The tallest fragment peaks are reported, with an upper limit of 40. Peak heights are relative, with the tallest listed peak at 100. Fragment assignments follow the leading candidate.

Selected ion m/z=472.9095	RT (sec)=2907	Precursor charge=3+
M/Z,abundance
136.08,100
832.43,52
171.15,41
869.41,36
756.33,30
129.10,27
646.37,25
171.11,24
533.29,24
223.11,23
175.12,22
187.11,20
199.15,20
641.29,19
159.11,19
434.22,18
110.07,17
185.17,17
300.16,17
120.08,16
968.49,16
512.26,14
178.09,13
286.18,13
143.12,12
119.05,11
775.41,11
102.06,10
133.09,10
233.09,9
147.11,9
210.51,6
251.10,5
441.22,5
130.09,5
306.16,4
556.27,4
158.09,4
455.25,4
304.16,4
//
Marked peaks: 136.08 [immonium Y], 171.15 [int VV-CO], 869.41 [y7], 756.33 [y6], 223.11 [a2], 175.12 [y1], 187.11 [int SV], 199.15 [int VV], 641.29 [y5], 159.11 [int SV-CO], 110.07 [immonium H], 968.49 [y8], 512.26 [y4], 286.18 [int SVV], 102.06 [immonium E], 233.09 [b2-H2O], 251.10 [b2], 441.22 [y3], 158.09 [y1-NH3], 304.16 [y2]
Suggested sequence: YSVVVLDEAHER
Assignment confidence: near certain, 99%
Formula: C62H97N17O21 | Mass error: +1.5 ppm | Intensity explained: 58% | Cleavages seen: 9 of 11 | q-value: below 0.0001 | Neutral mass: 1415.707 Da | Stretches of unproven order: Y1-S2

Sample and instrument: Species: Toxoplasma gondii RH. Conditions of this sample: strain: RH; material: tachyzoites (purified from human foreskin fibroblasts); treatment: biotin 160 µM; time: 18 h; medium: D10 medium on human foreskin fibroblasts; extract: streptavidin pull-down of biotinylated proteins, on-bead trypsin digest. Cleavage enzyme: trypsin. The mass spectrometer was Q Exactive.